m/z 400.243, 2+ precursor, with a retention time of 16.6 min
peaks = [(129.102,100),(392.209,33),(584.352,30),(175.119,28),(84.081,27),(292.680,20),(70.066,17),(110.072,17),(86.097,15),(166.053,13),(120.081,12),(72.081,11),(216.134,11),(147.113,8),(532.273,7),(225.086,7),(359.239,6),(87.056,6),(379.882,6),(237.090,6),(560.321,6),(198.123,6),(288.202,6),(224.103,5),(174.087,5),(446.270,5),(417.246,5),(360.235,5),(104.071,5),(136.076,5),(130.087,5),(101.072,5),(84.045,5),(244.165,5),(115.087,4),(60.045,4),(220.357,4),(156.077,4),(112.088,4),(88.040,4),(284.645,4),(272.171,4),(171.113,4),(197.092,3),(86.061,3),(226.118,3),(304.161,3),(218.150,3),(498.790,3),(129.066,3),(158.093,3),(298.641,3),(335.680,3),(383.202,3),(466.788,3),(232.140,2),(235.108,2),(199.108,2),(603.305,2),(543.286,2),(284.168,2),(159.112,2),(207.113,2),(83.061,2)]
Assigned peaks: nothing assigned
Peptide call: unassigned
Observed mass: 798.471 Da

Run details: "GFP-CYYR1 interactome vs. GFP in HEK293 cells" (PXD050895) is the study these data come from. Organism of origin: Homo sapiens. Conditions of this sample: strain: HEK293; material: cell lysate; extract: GFP-Trap affinity pull-down. Digestion of the proteins employed trypsin. Instrument: Q Exactive HF-X; fragmentation: HCD.